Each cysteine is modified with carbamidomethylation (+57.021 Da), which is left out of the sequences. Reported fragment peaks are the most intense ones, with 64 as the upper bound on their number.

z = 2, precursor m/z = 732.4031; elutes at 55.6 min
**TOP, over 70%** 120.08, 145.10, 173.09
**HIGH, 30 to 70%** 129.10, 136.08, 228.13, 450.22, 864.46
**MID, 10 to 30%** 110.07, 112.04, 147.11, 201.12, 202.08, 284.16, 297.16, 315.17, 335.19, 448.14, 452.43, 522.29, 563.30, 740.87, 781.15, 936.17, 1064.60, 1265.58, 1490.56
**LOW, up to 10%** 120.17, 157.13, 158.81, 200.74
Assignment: TAINSLTSILDTSK
Certainty: 0.50
Other candidates: TAINSITSILDTSK (0.50)
Neutral mass: 1462.792 Da
Assignments (top candidate): 129.10 (y1-H2O+); 145.10 (a2+); 147.11 (y1+); 173.09 (b2+); 201.12 (internal SL); 202.08 (internal NS); 228.13 (internal IN); 297.16 (internal INS-H2O); 315.17 (internal INS); 335.19 (y3+); 450.22 (y4+); 563.30 (y5+); 864.46 (y8+)

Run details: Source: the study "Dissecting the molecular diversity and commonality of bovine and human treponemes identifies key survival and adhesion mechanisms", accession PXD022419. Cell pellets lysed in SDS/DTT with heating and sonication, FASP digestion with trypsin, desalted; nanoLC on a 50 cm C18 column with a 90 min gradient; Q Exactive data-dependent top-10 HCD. Recorded for this sample: organism: Treponema pedis; material: cell pellet. Peptides were generated by digestion with trypsin. Instrument | Q Exactive.